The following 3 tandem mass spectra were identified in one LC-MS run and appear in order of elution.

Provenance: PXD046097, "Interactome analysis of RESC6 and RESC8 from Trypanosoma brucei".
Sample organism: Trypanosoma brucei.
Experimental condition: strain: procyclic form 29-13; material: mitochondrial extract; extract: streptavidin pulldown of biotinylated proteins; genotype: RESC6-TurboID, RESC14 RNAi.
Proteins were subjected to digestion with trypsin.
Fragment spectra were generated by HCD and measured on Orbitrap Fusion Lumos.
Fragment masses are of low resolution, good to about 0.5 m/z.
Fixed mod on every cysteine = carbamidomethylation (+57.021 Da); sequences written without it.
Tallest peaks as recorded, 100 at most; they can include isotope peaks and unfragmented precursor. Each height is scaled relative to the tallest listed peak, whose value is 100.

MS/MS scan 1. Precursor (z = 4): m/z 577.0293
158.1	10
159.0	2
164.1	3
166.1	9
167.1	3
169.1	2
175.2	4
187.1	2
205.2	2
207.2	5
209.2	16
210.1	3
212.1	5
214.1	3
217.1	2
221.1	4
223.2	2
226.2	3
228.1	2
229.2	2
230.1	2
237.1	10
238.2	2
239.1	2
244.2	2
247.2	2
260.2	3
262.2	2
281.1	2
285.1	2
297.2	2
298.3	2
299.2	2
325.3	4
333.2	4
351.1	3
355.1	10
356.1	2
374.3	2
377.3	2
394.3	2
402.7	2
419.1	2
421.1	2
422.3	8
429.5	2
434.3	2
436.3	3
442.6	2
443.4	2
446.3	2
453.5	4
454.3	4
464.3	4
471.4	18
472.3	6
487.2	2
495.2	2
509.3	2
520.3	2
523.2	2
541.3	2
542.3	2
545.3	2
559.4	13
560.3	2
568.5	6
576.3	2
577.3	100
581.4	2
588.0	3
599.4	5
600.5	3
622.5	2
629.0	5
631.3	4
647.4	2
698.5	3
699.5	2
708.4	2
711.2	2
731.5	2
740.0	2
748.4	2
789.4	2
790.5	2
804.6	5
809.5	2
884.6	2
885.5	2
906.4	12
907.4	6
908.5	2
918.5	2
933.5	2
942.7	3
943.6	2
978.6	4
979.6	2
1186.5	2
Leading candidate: HVNAPGATHCESCGEVKPNLK (near certain, 99%)
Intensity explained: 27%
Peak labels: 209.2 -> a2; 237.1 -> b2; 260.2 -> y2; 333.2 -> b3-H2O; 351.1 -> b3; 374.3 -> y3; 422.3 -> b4; 471.4 -> y4; 472.3 -> y4 isotope; 559.4 -> b6-NH3; 560.3 -> b6-NH3 isotope; 581.4 -> y5-H2O; 588.0 -> b11 2+; 599.4 -> y5; 600.5 -> y5 isotope; 647.4 -> b7; 698.5 -> y6; 740.0 -> b14 2+; 748.4 -> b8; 804.6 -> b15 2+; 884.6 -> y8; 942.7 -> y17 2+

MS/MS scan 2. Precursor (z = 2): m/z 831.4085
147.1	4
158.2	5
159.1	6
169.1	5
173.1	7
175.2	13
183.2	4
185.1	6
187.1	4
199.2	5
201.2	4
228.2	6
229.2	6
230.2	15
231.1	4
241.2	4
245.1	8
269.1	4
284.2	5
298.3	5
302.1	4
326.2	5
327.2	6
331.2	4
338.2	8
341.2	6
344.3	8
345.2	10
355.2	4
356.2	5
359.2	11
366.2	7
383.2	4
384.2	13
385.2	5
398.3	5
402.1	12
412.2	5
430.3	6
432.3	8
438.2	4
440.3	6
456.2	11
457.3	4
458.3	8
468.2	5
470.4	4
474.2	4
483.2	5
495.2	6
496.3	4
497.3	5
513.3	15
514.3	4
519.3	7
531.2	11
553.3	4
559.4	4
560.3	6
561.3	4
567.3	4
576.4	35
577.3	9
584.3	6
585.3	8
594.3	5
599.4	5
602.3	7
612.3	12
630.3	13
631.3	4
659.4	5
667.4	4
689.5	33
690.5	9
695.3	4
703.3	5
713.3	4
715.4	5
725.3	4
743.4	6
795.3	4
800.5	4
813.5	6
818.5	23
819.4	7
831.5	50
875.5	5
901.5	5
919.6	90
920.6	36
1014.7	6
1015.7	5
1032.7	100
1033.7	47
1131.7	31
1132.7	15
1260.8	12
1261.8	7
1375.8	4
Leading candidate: GDGGDEVITELGSSGLR (near certain, 99%)
Intensity explained: 64%
Peak labels: 158.2 -> y1-NH3; 173.1 -> b2; 175.2 -> y1; 230.2 -> b3; 269.1 -> b4-H2O; 345.2 -> y3; 384.2 -> b5-H2O; 402.1 -> b5; 432.3 -> y4; 513.3 -> b6-H2O; 514.3 -> b6-H2O isotope; 519.3 -> y5; 531.2 -> b6; 559.4 -> y6-NH3; 576.4 -> y6; 577.3 -> y6 isotope; 602.3 -> a7; 612.3 -> b7-H2O; 630.3 -> b7; 631.3 -> b7 isotope; 689.5 -> y7; 690.5 -> y7 isotope; 715.4 -> a8; 725.3 -> b8-H2O; 743.4 -> b8; 800.5 -> y8-H2O; 818.5 -> y8; 819.4 -> y8 isotope; 901.5 -> y9-H2O; 919.6 -> y9; 920.6 -> y9 isotope; 1014.7 -> y10-H2O; 1032.7 -> y10; 1033.7 -> y10 isotope; 1131.7 -> y11; 1132.7 -> y11 isotope; 1260.8 -> y12; 1261.8 -> y12 isotope; 1375.8 -> y13

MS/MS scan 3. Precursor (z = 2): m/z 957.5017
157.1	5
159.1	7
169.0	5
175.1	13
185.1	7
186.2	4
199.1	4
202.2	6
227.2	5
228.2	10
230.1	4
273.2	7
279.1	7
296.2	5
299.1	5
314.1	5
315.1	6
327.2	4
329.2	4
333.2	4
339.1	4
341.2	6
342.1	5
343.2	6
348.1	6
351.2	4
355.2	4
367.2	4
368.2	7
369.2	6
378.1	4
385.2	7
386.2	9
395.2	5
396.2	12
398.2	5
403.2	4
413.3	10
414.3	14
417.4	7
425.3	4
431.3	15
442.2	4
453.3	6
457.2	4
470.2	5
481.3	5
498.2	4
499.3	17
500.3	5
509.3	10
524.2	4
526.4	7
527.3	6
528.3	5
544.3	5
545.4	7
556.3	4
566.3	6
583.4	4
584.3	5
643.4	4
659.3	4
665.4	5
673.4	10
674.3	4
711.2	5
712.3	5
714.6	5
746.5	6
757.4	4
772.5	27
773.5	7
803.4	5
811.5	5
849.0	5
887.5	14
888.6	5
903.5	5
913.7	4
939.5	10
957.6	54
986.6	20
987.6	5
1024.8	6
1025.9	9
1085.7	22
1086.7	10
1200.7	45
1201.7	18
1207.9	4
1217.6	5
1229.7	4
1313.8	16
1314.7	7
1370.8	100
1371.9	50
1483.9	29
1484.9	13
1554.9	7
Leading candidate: GTSNAIGIDVVDVQQLER (near certain, 99%)
Intensity explained: 56%
Peak labels: 175.1 -> y1; 228.2 -> b3-H2O; 343.2 -> b4-NH3; 403.2 -> a5; 413.3 -> b5-H2O; 414.3 -> b5-NH3; 417.4 -> y3; 431.3 -> b5; 526.4 -> b6-H2O; 544.3 -> b6; 545.4 -> y4; 583.4 -> b7-H2O; 584.3 -> b7-NH3; 673.4 -> y5; 674.3 -> y5 isotope; 714.6 -> b8; 772.5 -> y6; 773.5 -> y6 isotope; 811.5 -> b9-H2O; 887.5 -> y7; 888.6 -> y7 isotope; 986.6 -> y8; 987.6 -> y8 isotope; 1085.7 -> y9; 1086.7 -> y9 isotope; 1200.7 -> y10; 1201.7 -> y10 isotope; 1313.8 -> y11; 1314.7 -> y11 isotope; 1370.8 -> y12; 1371.9 -> y12 isotope; 1483.9 -> y13; 1484.9 -> y13 isotope; 1554.9 -> y14